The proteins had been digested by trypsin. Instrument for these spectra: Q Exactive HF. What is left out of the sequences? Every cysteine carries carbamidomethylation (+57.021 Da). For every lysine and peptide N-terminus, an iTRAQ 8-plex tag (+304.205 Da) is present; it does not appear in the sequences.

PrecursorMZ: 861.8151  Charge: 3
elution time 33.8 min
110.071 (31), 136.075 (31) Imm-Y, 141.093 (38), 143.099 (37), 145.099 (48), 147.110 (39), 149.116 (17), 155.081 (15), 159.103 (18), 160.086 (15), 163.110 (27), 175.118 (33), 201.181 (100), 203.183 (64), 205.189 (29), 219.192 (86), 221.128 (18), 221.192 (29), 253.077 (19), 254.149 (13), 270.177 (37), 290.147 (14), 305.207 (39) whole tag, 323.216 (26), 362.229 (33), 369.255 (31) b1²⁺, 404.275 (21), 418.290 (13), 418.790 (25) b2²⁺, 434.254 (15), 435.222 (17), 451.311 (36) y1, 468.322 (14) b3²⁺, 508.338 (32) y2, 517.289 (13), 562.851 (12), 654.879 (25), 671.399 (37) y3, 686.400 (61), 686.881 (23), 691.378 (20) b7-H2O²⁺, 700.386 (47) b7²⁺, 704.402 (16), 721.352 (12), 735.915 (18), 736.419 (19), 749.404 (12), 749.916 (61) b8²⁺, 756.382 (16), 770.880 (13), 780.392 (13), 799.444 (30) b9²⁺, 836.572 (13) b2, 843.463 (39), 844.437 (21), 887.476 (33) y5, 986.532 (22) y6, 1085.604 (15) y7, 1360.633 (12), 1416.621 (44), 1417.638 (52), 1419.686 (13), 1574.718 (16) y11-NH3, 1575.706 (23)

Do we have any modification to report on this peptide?
No, none.

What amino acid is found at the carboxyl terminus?
It is lysine (K).

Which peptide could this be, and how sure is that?
KVVGCSCVVVTDYGK, 0.99

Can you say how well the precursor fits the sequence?
The theoretical m/z is 861.8182, which gives an error of -3.6 ppm.

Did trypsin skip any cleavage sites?
The sequence shows 1: after K1.